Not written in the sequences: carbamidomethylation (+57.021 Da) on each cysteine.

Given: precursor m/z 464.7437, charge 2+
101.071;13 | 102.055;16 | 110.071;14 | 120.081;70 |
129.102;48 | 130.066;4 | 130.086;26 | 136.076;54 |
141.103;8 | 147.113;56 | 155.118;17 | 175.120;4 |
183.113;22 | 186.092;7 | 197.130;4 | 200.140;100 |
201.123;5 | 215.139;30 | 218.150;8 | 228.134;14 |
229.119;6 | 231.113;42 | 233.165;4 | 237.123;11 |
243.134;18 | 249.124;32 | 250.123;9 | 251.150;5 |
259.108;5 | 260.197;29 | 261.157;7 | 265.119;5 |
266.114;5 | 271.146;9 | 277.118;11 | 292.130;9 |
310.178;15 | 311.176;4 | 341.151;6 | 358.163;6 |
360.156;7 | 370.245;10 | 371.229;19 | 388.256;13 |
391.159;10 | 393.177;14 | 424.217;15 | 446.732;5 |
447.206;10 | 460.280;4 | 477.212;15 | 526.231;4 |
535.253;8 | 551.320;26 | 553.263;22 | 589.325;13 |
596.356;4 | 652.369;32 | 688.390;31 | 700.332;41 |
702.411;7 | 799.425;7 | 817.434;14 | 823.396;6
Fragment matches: y1 +K 147.113, y2 +L 260.197, y3 +Q 388.256, y4 +Y 551.320, y5 +T 652.369, b2 +EF 277.118, y1-H2O 129.102, y1-NH3 130.086, y3-H2O 370.245, y3-NH3 371.229, b2-H2O 259.108, b3-H2O 360.156, a1 102.055, a2 249.124, internal-TYQ 393.177, immonium Q 101.071, immonium F 120.081, immonium Y 136.076
Candidates, best first:
* EFTYQLK - 99%
Calculated mass: 927.4702 Da | Mass error: +2.9 ppm | Bond coverage: 5 of 6 | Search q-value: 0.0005

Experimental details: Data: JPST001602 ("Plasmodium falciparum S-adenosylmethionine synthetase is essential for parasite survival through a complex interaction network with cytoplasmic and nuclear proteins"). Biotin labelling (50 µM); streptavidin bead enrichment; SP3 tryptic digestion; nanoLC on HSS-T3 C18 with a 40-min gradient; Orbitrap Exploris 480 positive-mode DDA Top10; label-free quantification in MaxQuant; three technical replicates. Enzyme: trypsin. The peptide ions were fragmented by HCD.